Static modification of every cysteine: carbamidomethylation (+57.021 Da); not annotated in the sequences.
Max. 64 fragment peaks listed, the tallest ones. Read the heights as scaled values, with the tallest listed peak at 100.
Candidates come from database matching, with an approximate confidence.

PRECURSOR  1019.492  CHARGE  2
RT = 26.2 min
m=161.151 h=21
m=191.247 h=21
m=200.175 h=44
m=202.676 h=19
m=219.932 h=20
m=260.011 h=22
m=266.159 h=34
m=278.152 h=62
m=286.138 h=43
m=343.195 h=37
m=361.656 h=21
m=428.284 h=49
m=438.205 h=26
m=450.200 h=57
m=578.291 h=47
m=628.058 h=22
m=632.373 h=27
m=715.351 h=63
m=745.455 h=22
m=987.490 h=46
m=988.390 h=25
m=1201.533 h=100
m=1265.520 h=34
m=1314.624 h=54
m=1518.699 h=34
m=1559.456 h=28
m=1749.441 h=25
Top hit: KVDLGFIGSCM[+15.9949]VHKGDMK, strong
PTMs: oxidation on M11
Theoretical neutral mass: 2036.9846 Da
Cleavages seen: 5 of 17
Protein: Aconitase (Fjoh_1951, A5FII7)
Location: 747-764
Taxon: Flavobacterium johnsoniae
Measured neutral mass: 2036.969 Da
Stretches of unproven order: K1-D3, L4-V12, G15-D16, M17-K18
Peak labels:
a2 200.18
y2 278.15
internal DLG 286.14
b3 343.20
internal HKGD 438.21
y4 450.20
y5 578.29
y6 715.35
precursor-CH4SO^2 987.49
y11-CH4SO 1201.53
y12-CH4SO 1314.62

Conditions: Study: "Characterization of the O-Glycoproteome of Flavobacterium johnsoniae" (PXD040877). The sample material stems from Flavobacterium johnsoniae UW101. Recorded for this sample: strain: UW101; material: soluble fraction; extract: SDS-PAGE gel bands, trypsin digest. Proteolysis was carried out with trypsin. Measured on Orbitrap Fusion Lumos.